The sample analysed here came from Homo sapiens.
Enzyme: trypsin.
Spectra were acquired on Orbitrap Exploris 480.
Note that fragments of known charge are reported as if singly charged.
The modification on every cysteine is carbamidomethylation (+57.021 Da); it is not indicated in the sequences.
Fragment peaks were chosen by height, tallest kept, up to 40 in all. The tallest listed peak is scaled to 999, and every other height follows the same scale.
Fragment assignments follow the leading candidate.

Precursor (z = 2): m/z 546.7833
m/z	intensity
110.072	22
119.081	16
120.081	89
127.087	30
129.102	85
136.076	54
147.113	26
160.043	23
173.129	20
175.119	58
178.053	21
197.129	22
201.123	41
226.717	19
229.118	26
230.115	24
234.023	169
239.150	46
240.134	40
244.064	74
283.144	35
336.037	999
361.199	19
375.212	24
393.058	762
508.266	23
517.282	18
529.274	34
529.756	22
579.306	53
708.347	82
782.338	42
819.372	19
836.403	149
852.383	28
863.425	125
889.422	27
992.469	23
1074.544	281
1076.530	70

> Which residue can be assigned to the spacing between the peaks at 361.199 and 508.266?
The peaks are 147.067 apart, matching phenylalanine (F) with residue mass 147.068.

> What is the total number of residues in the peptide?
8 residues in total.

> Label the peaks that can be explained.
ion	m/z
y1 +R	175.119
y2 +W	361.199
y3 +F	508.266
y4 +A	579.306
y5 +E	708.347
y6 +Q	836.403
y6-17	819.372
b2-18	239.150
b2-17	240.134
imm F	120.081

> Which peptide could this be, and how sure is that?
QKQEAFWR
Match confidence: 99%
Close rivals: none found

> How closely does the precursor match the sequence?
The deviation from the calculated m/z of 546.7829 is +0.7 ppm.

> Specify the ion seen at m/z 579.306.
The signal at m/z 579.306 is annotated y4: the last 4 residues (AFWR), charge 1+.

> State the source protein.
Arginine/serine-rich protein PNISR (PNISR, Q8TF01), residues 421 to 428.